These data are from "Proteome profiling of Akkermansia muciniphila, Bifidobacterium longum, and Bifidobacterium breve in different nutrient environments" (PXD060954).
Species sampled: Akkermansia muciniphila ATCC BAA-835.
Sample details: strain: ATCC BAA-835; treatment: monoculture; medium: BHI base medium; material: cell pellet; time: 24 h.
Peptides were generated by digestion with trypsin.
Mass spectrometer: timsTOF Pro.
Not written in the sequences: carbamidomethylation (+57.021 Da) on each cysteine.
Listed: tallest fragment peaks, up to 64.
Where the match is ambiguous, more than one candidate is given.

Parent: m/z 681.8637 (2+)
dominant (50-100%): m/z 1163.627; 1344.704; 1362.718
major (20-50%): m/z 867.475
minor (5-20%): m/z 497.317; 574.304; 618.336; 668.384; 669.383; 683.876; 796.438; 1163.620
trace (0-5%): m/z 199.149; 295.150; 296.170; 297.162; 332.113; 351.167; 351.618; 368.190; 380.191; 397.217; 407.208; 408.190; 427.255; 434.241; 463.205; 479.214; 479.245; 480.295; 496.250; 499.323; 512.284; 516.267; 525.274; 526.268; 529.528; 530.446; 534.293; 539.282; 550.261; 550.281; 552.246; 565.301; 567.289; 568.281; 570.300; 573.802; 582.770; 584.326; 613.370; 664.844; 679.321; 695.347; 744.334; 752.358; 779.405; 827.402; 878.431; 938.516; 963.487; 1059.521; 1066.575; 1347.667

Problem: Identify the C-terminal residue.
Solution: R, that is, arginine.

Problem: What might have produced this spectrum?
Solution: QAPQAAQGNPKPR [near certain]

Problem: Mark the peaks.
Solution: 368.190 (internal-APQA) | 397.217 (internal-GNPK) | 407.208 (b4-18) | 408.190 (b4-17) | 434.241 (y8^2) | 480.295 (y4-17) | 496.250 (b5) | 497.317 (y4) | 525.274 (y10-17^2) | 550.261 (b6-17) | 567.289 (b6) | 573.802 (y11-17^2) | 574.304 (y11-17^2 M+1) | 668.384 (y6) | 695.347 (b7) | 796.438 (y7) | 867.475 (y8) | 938.516 (y9) | 1066.575 (y10) | 1163.627 (y11) | 1362.718 (prec)

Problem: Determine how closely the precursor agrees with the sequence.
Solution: Error in ppm: -2.6 (calculated m/z 681.8655).

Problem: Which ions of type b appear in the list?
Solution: b5, b6 and b7.

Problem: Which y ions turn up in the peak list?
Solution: y4, y6, y7, y8, y9, y10 and y11.